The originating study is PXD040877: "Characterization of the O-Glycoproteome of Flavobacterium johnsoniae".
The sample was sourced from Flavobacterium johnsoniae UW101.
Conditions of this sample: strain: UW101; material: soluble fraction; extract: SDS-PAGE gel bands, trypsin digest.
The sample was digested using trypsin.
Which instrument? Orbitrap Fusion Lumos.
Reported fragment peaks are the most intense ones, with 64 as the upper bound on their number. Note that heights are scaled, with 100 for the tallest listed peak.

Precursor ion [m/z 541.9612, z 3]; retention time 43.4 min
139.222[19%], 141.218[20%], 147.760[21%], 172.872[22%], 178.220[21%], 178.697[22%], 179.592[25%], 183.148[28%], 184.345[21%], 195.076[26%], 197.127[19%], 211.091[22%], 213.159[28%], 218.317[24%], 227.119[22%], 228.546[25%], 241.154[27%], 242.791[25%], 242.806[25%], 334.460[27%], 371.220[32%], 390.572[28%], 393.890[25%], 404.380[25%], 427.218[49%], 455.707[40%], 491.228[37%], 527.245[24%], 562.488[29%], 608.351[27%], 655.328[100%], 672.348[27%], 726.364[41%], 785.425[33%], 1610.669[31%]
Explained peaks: y6 672.35, y7 +I 785.43, b2 +[Delta:H(2)C(2)]-IT 241.15, b4 +AD 427.22, b6 +ID 655.33, b7 +A 726.36, y6-CH4SO 608.35, a2 213.16
Leading candidate: [Delta:H(2)C(2)]-ITADIDAIILGM[Oxidation]HAK - weak